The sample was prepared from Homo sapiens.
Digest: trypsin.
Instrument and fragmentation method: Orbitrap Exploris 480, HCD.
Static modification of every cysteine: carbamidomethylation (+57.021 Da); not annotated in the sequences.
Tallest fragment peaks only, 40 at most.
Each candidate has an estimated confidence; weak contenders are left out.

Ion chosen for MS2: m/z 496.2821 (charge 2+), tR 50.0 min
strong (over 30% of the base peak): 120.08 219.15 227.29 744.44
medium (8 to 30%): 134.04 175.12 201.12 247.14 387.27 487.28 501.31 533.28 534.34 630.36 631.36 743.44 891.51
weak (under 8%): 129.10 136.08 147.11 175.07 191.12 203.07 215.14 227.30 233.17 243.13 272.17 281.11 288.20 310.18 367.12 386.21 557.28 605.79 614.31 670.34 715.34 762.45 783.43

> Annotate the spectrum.
y(1): 175.12
y(2): 288.20
y(3): 387.27
y(4): 534.34
y(6): 762.45
y(6)-H2O: 744.44
parent-H2O++: 487.28
int(FV-CO): 219.15
int(FV): 247.14
imm F: 120.08

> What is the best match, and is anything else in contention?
{"QTDLFVLR": 0.98}

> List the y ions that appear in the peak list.
y1, y2, y3, y4 and y6.

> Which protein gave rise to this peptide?
T-cell immunomodulatory protein (ITFG1, Q8TB96), residues 61 to 68.

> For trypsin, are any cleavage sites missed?
The peptide contains none.

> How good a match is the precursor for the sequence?
By calculation the m/z is 496.2822, which means an error of -0.2 ppm.